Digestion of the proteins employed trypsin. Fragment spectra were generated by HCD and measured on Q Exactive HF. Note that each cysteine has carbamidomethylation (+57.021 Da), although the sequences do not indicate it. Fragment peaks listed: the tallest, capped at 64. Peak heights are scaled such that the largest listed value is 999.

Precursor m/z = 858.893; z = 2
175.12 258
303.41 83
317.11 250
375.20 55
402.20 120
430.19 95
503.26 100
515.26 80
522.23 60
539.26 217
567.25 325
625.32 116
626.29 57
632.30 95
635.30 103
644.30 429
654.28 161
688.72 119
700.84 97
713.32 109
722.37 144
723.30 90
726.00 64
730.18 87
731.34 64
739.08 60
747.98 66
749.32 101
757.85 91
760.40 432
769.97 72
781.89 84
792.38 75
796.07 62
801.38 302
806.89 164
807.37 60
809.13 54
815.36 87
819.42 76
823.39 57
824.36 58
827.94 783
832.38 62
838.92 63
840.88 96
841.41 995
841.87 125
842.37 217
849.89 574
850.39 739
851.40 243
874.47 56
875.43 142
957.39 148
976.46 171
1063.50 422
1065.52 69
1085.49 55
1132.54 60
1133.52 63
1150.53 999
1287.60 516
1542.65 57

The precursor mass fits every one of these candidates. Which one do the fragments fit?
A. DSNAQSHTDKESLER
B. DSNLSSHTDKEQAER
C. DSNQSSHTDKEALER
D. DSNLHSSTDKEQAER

D fits best.

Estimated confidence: 99%
Peaks accounted for: y1 = 175.12 | b3 = 317.11 | y3 = 375.20 | a4 = 402.20 | b4 = 430.19 | y4 = 503.26 | a5 = 539.26 | b5 = 567.25 | a6 = 626.29 | y5 = 632.30 | y11-H2O^2+ = 635.30 | y11^2+ = 644.30 | b6 = 654.28 | y12^2+ = 700.84 | b7-H2O = 723.30 | y6 = 760.40 | y14-H2O^2+ = 792.38 | y14^2+ = 801.38 | b8-H2O = 824.36 | b8 = 842.37 | precursor-H2O^2+ = 849.89 | precursor-NH3^2+ = 850.39 | y7 = 875.43 | b9 = 957.39 | y8 = 976.46 | y9 = 1063.50 | b10 = 1085.49 | y10-H2O = 1132.54 | y10-NH3 = 1133.52 | y10 = 1150.53 | y11 = 1287.60 | b14 = 1542.65